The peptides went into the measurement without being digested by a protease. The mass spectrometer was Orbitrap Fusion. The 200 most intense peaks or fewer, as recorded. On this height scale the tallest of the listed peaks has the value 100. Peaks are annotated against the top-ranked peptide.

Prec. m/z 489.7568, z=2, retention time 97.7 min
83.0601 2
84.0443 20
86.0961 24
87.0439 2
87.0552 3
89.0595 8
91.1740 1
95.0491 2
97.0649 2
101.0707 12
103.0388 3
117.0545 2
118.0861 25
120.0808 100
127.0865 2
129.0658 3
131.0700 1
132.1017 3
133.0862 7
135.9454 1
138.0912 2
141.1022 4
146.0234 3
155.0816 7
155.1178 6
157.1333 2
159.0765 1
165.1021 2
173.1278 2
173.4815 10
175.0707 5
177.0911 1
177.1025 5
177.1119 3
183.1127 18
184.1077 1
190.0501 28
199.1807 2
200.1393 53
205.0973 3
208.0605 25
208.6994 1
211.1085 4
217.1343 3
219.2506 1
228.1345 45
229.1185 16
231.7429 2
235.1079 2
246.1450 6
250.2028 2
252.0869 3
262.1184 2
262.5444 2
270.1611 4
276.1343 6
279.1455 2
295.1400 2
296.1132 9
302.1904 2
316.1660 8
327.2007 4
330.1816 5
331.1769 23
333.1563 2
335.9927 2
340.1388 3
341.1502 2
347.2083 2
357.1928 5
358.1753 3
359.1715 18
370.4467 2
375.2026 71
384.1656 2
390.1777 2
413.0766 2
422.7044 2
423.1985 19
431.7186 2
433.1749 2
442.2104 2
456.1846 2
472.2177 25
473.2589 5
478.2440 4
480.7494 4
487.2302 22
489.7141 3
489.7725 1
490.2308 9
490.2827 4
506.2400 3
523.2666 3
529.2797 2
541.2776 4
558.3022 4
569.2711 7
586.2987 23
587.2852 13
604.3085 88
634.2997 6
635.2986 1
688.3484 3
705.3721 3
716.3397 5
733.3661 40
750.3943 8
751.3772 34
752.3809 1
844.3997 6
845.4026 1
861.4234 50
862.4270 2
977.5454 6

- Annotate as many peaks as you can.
  118.09: y_1, 246.15: y_2, 604.31: y_6, 751.38: y_7, 228.13: b_2, 375.20: b_3, 529.28: b_5, 586.30: b_6, 733.37: b_7, 861.42: b_8, 229.12: y_2-NH3, 587.29: y_6-NH3, 211.11: b_2-NH3, 357.19: b_3-H2O, 358.18: b_3-NH3, 569.27: b_6-NH3, 716.34: b_7-NH3, 844.40: b_8-NH3, 87.06: a_1, 200.14: a_2, 347.21: a_3, 558.30: a_6, 705.37: a_7, 480.75: precursor-H2O++, 127.09: internal-PG-CO, 155.08: internal-PG, 177.10: internal-GF-CO, 205.10: internal-GF, 262.12: internal-GGF, 276.13: internal-FQ, 333.16: internal-GFQ, 359.17: internal-FPGG, 390.18: internal-GGFQ, 487.23: internal-PGGFQ, 84.04: Imm-Q-NH3, 86.10: Imm-L/I, 101.07: Imm-Q, 120.08: Imm-F, 752.38: y_7 13C, 845.40: b_8-NH3 13C, 862.43: b_8 13C

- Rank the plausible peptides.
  {"NLFPGGFQV": 0.99}